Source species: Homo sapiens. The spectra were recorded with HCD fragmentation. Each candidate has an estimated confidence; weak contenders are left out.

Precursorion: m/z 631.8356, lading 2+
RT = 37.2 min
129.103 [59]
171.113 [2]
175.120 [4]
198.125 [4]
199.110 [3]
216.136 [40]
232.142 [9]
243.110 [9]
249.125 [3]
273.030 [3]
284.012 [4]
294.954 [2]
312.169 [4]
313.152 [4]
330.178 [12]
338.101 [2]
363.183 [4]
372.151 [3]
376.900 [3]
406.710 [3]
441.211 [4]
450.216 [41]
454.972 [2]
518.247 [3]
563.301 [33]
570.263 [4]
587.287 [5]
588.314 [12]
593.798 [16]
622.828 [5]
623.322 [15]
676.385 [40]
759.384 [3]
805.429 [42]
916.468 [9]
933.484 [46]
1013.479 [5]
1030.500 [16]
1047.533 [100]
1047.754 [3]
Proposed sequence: SKNQELLSMGR 99%
Modified residues: none
Formula: C51H91N17O18S
Mass error: +9.3 ppm
Explained intensity: 80%
Source protein: Nephrocystin-3 (NPHP3, Q7Z494)
Residues: 104-114
Protein's organism: Homo sapiens
Measured neutral mass: 1261.657 Da
Order not shown by the fragments: none
Identified fragments: 1047.533 (y9); 933.484 (y8); 805.429 (y7); 450.216 (y4); 676.385 (y6); 216.136 (b2); 563.301 (y5); 1030.500 (y9-NH3); 623.322 (parent-NH3(2+)); 330.178 (b3); 588.314 (y10(2+)); 243.110 (int NQ); 916.468 (y8-NH3); 232.142 (y2); 587.287 (b5); 622.828 (parent-H2O(2+)); 198.125 (b2-H2O); 313.152 (b3-NH3); 175.120 (y1); 441.211 (b4-NH3); 363.183 (y3); 312.169 (b3-H2O); 372.151 (int NQE); 199.110 (b2-NH3)